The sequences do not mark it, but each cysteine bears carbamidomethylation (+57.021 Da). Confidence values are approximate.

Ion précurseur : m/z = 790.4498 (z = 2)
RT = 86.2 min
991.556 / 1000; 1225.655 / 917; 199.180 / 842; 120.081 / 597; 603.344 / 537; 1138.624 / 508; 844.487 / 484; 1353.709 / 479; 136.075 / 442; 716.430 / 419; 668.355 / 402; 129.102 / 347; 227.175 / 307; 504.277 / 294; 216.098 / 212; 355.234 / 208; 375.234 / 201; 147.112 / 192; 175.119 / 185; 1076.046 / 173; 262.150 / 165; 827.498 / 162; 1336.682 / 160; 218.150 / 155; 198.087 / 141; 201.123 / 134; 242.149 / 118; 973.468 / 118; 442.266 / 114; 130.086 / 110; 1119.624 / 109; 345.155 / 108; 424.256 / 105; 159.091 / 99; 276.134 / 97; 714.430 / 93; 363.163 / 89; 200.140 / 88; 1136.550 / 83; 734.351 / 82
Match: LIQSFFQIVELSR - 0.99
Molecular formula: C74H118N18O20
Precursor mass error: +5.1 ppm
Share of listed intensity explained: 80%
Backbone bonds with an ion: 11 of 12
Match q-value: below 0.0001
Protein match: Peptidase M13 N-terminal domain-containing protein (A0A7M7HAB2)
Residues: 193-205
Precursor neutral mass: 1578.885 Da
What each peak is: y1 at 175.12, y2 at 262.15, y3 at 375.23, y4 at 504.28, y5 at 603.34, y6 at 716.43, y7 at 844.49, y8 at 991.56, y9 at 1138.62, y10 at 1225.66, y11 at 1353.71, b2 at 227.18, b3 at 355.23, b4 at 442.27, y11-17 at 1336.68, y11-18(2+) at 668.36, b4-18 at 424.26, a2 at 199.18, int. QS-18 at 198.09, int. LS at 201.12, int. QS at 216.10, int. IQ at 242.15, int. FQ at 276.13, int. QSF-18 at 345.16, int. QSF at 363.16, imm F at 120.08

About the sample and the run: Derived from Nasonia vitripennis. Proteolysis was carried out with trypsin. MS instrument: Q Exactive HF.